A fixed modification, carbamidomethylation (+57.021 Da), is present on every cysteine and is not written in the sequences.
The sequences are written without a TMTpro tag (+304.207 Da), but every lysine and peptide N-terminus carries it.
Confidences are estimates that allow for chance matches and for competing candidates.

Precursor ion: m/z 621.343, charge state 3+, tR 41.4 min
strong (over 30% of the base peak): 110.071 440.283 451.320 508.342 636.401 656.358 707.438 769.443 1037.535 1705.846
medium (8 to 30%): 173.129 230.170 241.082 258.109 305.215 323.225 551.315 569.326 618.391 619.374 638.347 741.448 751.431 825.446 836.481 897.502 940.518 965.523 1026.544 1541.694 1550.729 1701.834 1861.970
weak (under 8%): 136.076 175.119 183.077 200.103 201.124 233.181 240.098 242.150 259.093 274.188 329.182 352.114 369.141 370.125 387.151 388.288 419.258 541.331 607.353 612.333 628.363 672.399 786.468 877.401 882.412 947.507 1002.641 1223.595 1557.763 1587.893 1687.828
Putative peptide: YTSLQEEAQGK
Posterior probability: 0.99
Alternatives: -
Chemical formula: C69[13C]14H134N16[15N]4O27
Matched intensity: 65%
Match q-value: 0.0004
Measured neutral mass: 1861.007 Da
Order not shown by the fragments: Y1-T2
Explained peaks:
- 136.076: Y immonium
- 173.129: int. SL-CO
- 200.103: int. AQ
- 201.124: int. SL
- 240.098: int. QE-H2O
- 241.082: int. EE-H2O
- 242.150: int. LQ
- 258.109: int. QE
- 259.093: int. EE
- 305.215: cleaved tag
- 329.182: int. SLQ
- 369.141: int. QEE-H2O
- 387.151: int. QEE
- 440.283: a1
- 451.320: y1
- 508.342: y2
- 541.331: a2
- 551.315: b2-H2O
- 569.326: b2
- 618.391: y3-H2O
- 619.374: y3-NH3
- 628.363: a3
- 636.401: y3
- 638.347: b3-H2O
- 656.358: b3
- 707.438: y4
- 741.448: a4
- 751.431: b4-H2O
- 769.443: b4
- 836.481: y5
- 897.502: b5
- 947.507: y6-H2O
- 965.523: y6
- 1026.544: b6

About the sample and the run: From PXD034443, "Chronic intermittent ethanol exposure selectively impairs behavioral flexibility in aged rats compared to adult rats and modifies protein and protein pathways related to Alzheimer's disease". Species of origin: Rattus norvegicus. Recorded for this sample: material: hippocampus; time: young adult (8 weeks old at start); tmt mix: ethanol gavage and water gavage rats; fraction: 1. Proteins were digested with trypsin. Source instrument: Q Exactive HF.